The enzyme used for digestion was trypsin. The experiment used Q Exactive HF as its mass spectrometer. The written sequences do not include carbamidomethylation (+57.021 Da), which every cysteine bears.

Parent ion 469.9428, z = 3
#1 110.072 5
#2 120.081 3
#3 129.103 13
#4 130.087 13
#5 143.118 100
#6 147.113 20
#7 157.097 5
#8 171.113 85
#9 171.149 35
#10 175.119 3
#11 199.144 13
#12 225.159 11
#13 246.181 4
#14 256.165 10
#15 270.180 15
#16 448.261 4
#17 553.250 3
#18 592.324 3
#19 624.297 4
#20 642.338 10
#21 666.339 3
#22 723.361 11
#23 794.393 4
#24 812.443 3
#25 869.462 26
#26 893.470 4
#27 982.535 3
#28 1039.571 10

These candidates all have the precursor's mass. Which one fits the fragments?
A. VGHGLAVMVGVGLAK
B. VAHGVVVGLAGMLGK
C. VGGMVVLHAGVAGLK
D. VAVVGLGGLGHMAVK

Choice D, VAVVGLGGLGHMAVK. b and y ions that find a matching peak: 2 for A, 3 for B, 2 for C and 9 for D.

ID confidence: very strong
Fragment ions: 110.072 imm. H, 129.103 y1-H2O, 130.087 y1-NH3, 143.118 a2, 147.113 y1, 157.097 internal-VG, 171.113 b2, 171.149 internal-VV-CO, 199.144 internal-VV, 246.181 y2, 256.165 internal-VVG, 270.180 b3, 448.261 y4, 642.338 y6, 812.443 y8, 869.462 y9, 1039.571 y11